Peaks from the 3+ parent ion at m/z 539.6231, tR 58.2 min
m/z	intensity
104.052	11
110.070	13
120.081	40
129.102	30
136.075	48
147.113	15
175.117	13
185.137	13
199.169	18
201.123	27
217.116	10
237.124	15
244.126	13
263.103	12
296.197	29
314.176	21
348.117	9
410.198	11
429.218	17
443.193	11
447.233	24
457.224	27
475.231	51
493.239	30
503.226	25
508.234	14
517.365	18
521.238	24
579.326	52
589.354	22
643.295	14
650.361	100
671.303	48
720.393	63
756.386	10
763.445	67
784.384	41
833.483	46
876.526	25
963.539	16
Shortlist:
1. KDTYYILMESLIK	high
Mods: none; Molecular formula: C75H121N15O22S; Calculated monoisotopic mass: 1615.8531 Da; Mass error: -3.5 ppm; Explained intensity: 33%; Backbone bonds with an ion: 7 of 12; Order not fixed by the main ion series: K1-D2, T3-Y4, E9-I12
Fragment ions:
m/z 147.113: y1
m/z 589.354: y5
m/z 720.393: y6
m/z 833.483: y7
m/z 244.126: b2
m/z 508.234: b4
m/z 671.303: b5
m/z 784.384: b6
m/z 129.102: y1-H2O
m/z 756.386: a6
m/z 104.052: imm M
m/z 136.075: imm Y

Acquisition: Proteins were digested with trypsin.